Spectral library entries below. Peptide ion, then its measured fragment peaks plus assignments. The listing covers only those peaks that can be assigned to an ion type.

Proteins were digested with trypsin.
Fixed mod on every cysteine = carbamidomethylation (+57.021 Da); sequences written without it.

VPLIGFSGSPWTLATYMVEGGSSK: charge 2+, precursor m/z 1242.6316
120.081 19 imm. F
129.102 22 y1-H2O
136.076 23 imm. Y
147.113 18 y1
169.133 29 a2
183.149 37 PL-CO internal
197.128 86 b2
211.144 77 PL internal
284.139 7 PW internal
310.211 100 b3
324.227 73 PLI internal
378.197 18 y4
381.248 36 PLIG internal
395.300 46 a4
423.296 27 b4
435.218 61 y5
452.322 10 a5
480.317 22 b5
528.318 22 PLIGF internal
564.263 66 y6
599.390 27 a6
615.345 9 PLIGFS internal
627.384 22 b6
663.330 41 y7
714.413 9 b7
794.367 56 y8
840.456 12 b9-H2O
858.465 20 b9
957.432 26 y9
958.433 29 y9 M+1
1058.479 59 y10
1129.510 55 y11
1130.518 62 y11 M+1
1234.118 19 p-NH3++
1343.649 22 y13
1344.649 30 y13 M+1
1626.779 38 y15
1770.816 8 y17
Posterior probability: 99%

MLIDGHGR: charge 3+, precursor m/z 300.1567
104.053 33 imm. M
110.071 45 imm. H
158.092 6 y1-NH3
175.119 31 y1
185.103 15 y3++
195.087 8 GH internal
213.614 15 y4++
217.137 37 a2
232.140 20 y2
271.127 14 y5++
310.114 6 DGH internal
318.663 5 y6-H2O++
327.669 12 y6++
369.199 9 y3
426.220 69 y4
523.236 6 y5-H2O
524.216 8 y5-NH3
541.247 100 y5
654.330 14 y6
Posterior probability: 99%

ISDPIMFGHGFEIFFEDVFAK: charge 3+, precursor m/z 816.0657
120.081 78 imm. F
129.102 33 y1-H2O
147.113 35 y1
173.128 60 a2
183.113 15 y3++
183.149 54 PI-CO internal
201.123 52 b2
211.144 40 PI internal
213.087 16 DP internal
218.150 80 y2
298.139 38 b3-H2O
316.150 19 b3
326.170 18 DPI internal
365.218 67 y3
392.145 18 FED internal
464.286 39 y4
579.312 24 y5
708.355 38 y6
793.387 18 y13++
855.426 57 y7
895.432 16 y15++
960.950 26 y16++
961.452 37 y16++ M+1
1002.491 62 y8
1066.020 57 y18++
1066.522 100 y18++ M+1
1115.575 20 y9
1123.538 18 y19++
1167.048 24 y20++
1167.552 43 y20++ M+1
1331.599 16 b12
1448.707 42 y12
Posterior probability: 99%